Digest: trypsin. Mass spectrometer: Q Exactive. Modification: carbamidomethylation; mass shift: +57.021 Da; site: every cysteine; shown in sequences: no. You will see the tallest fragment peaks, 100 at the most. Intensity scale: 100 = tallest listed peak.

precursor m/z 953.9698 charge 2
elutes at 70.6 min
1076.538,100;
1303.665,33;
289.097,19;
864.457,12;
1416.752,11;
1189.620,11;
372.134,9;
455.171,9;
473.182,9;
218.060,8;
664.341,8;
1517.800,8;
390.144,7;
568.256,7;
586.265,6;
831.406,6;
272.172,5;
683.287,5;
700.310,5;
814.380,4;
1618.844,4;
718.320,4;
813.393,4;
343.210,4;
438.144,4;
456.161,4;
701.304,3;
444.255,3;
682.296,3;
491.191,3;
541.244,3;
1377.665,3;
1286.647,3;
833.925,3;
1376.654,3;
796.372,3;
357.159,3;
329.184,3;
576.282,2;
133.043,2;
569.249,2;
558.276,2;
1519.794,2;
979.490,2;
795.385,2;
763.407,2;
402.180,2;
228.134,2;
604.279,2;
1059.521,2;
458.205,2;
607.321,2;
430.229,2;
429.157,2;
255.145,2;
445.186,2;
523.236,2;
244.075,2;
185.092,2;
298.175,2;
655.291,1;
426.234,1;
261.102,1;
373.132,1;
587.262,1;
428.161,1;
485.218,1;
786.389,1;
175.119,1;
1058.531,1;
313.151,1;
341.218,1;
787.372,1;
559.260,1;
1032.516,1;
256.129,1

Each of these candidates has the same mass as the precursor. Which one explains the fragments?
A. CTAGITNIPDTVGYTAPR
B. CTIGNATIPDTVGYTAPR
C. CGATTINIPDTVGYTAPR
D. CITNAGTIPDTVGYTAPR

CGATTINIPDTVGYTAPR, labeled C.

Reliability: 0.99
Peak assignments: [(1076.538, "y(10)"), (1303.665, "y(12)"), (289.097, "b(3)"), (864.457, "y(8)"), (1416.752, "y(13)"), (1189.620, "y(11)"), (372.134, "b(4)-H2O"), (473.182, "b(5)-H2O"), (218.060, "b(2)"), (664.341, "y(6)"), (1517.800, "y(14)"), (390.144, "b(4)"), (586.265, "b(6)-H2O"), (831.406, "b(8)"), (272.172, "y(2)"), (700.310, "b(7)-H2O"), (814.380, "b(8)-NH3"), (1618.844, "y(15)"), (718.320, "b(7)"), (813.393, "b(8)-H2O"), (343.210, "y(3)"), (444.255, "y(4)"), (491.191, "b(5)"), (1286.647, "y(12)-NH3"), (329.184, "int TIN"), (576.282, "a(6)"), (133.043, "a(1)"), (979.490, "y(9)"), (763.407, "y(7)"), (228.134, "int IN"), (604.279, "b(6)"), (607.321, "y(5)"), (430.229, "int TTIN"), (255.145, "y(2)-NH3"), (261.102, "a(3)"), (175.119, "y(1)"), (1058.531, "y(10)-H2O"), (341.218, "int INI")]